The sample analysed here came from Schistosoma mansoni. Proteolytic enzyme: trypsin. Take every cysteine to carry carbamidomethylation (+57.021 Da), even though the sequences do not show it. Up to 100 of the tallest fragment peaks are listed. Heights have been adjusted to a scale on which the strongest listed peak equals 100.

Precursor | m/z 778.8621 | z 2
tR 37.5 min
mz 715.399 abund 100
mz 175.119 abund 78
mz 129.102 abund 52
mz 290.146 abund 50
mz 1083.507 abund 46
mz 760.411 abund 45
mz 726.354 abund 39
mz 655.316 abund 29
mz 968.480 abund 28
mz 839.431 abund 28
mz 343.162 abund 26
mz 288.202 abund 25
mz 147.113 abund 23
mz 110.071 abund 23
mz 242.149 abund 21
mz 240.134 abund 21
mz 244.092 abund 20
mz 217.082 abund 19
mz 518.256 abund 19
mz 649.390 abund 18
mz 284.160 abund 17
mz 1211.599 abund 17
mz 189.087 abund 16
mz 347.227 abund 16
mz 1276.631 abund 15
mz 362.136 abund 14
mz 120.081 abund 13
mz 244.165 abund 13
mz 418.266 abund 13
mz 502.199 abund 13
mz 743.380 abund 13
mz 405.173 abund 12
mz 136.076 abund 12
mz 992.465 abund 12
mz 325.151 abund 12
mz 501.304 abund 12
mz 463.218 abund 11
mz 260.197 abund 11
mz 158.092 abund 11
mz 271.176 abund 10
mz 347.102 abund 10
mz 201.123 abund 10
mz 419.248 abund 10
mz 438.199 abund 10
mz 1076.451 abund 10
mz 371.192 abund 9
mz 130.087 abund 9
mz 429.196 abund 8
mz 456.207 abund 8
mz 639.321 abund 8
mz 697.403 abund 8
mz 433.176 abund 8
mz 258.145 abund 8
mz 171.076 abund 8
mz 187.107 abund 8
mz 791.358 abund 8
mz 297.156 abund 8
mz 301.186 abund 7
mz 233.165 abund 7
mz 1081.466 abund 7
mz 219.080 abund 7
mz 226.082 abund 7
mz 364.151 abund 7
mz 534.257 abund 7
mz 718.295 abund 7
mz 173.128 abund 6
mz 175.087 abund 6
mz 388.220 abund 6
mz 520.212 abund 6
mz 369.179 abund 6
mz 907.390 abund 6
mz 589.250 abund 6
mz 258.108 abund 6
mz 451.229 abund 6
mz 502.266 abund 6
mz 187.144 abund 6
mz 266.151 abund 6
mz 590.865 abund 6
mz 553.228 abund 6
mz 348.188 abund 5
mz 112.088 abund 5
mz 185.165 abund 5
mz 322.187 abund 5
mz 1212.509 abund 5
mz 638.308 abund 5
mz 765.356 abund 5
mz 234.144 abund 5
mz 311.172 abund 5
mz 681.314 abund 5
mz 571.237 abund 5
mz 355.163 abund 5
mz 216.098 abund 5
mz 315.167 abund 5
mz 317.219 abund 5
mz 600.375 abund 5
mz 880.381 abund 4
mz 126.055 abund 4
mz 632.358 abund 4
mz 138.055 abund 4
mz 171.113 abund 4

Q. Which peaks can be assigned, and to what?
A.
175.119 y1
290.146 y2
405.173 y3
518.256 y4
655.316 y5
726.354 y6
839.431 y7
968.480 y8
1083.507 y9
1211.599 y10
217.082 b2
589.250 b5
718.295 b6
158.092 y1-17
355.163 y6-17^2
456.207 b4-18
571.237 b5-18
189.087 a2
322.187 int(LAH)
429.196 int(DELA)
451.229 int(ELAH)
110.071 immonium H
112.088 immonium R-17

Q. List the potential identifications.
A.
1. SEEKDELAHLN[Deamidated]DR	confident

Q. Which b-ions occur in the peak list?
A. b2, b5 and b6.

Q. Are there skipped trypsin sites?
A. Number missed: 1, directly after K4.

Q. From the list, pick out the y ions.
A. y1, y2, y3, y4, y5, y6, y7, y8, y9 and y10.

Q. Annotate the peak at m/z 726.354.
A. Ion: y6. m/z: 726.354. Corresponds to the last 6 residues (AHLNDR), charge 1+.